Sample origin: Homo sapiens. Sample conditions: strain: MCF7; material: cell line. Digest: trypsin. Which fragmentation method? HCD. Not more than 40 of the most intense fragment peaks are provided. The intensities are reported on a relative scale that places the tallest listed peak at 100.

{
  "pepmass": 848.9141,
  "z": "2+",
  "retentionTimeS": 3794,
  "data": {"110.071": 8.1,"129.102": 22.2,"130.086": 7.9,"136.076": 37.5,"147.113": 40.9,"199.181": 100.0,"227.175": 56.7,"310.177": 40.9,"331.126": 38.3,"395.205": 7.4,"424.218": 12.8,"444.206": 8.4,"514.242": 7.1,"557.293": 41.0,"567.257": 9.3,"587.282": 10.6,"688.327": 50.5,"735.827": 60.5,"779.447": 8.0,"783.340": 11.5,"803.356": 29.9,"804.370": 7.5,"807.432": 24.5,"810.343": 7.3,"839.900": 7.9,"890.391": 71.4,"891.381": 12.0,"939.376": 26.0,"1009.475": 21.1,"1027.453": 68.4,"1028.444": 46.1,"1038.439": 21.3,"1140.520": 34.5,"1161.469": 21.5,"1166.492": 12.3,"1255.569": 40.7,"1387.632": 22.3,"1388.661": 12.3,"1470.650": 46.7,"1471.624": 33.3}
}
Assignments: 147.113 -> y1 | 310.177 -> y2 | 424.218 -> y3 | 587.282 -> y4 | 688.327 -> y5 | 803.356 -> y6 | 890.391 -> y7 | 1027.453 -> y8 | 1140.520 -> y9 | 1255.569 -> y10 | 1470.650 -> y12 | 735.827 -> y12 2+ | 227.175 -> b2 | 557.293 -> b5 | 807.432 -> b7 | 1009.475 -> b9 | 1387.632 -> b12 | 129.102 -> y1-H2O | 130.086 -> y1-NH3 | 199.181 -> a2 | 839.900 -> parent-H2O 2+ | 331.126 -> int. SQD | 444.206 -> int. ISQD | 110.071 -> imm(H) | 136.076 -> imm(Y)
Best hit: LISQDIHSN[Deamidated]TYNYK (confidence 99%)
Modifications: deamidation on N9; Calculated monoisotopic mass: 1695.8104 Da; Explained intensity: 79%; Bond coverage: 11 of 13; Observed mass: 1695.814 Da; Order taken from the database: S3-Q4